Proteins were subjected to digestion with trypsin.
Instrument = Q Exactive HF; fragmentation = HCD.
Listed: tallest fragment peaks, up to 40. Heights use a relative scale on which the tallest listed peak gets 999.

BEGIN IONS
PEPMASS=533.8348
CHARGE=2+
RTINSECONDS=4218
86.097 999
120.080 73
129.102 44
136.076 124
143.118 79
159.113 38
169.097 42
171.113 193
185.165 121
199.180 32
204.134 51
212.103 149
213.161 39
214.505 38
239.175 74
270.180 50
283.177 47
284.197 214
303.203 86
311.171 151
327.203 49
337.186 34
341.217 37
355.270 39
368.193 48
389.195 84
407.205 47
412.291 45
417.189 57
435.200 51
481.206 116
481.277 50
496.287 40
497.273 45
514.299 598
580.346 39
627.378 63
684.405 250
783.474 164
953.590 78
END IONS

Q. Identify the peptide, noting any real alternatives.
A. IGIVGLPNVGK [near certain, 99%]

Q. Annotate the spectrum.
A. imm. L/I at 86.10; y1-18 at 129.10; a2 at 143.12; b2 at 171.11; int(IV-28) at 185.17; y2 at 204.13; int(PN) at 212.10; int(IV) at 213.16; int(GIV) at 270.18; b3 at 284.20; y3 at 303.20; int(PNV) at 311.17; int(GIVG) at 327.20; int(PNVG) at 368.19; y5-17 at 497.27; y5 at 514.30; y6 at 627.38; y7 at 684.41; y8 at 783.47

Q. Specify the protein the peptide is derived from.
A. Obg-like ATPase 1 (OLA1, Q2HJ33, Bos taurus), residues 25 to 35; the same sequence is also encoded elsewhere (other genes: 1).

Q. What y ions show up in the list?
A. y2, y3, y5, y6, y7 and y8.

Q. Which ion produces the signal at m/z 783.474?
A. m/z 783.474 represents y8, namely the last 8 residues (VGLPNVGK), charge 1+.

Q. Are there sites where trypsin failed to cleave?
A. None.